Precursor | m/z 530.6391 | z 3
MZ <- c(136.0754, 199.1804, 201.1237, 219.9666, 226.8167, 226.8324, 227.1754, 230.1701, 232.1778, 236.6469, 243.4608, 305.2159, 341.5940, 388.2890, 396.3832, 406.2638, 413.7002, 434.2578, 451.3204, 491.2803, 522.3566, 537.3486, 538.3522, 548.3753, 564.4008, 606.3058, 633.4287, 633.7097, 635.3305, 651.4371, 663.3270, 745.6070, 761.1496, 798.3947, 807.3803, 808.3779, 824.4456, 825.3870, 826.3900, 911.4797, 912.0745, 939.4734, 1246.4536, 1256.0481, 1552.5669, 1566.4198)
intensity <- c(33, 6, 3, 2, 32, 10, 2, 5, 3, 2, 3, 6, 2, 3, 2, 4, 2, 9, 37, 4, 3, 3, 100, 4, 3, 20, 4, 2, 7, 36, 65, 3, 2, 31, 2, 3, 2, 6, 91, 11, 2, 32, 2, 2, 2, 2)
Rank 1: (+304.21)-EGN(+0.98)GYLLSK(+304.21) - 99%
Chemical formula: C59[13C]14H118N12[15N]4O22 | Precursor error: -0.2 ppm | Share of listed intensity explained: 82% | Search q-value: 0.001
Peak labels: 538.3522 y2, 826.3900 b5, 663.3270 b4, 451.3204 y1, 651.4371 y3, 136.0754 imm Y, 939.4734 b6, 798.3947 a5, 606.3058 b3, 911.4797 a6, 434.2578 b1, 635.3305 a4, 305.2159 tag ion, 199.1804 int. LL-CO, 491.2803 b2, 633.4287 y3-H2O, 406.2638 a1, 808.3779 b5-H2O, 201.1237 int. LS, 227.1754 int. LL

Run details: Digested with trypsin. Spectrometer: Orbitrap Fusion Lumos.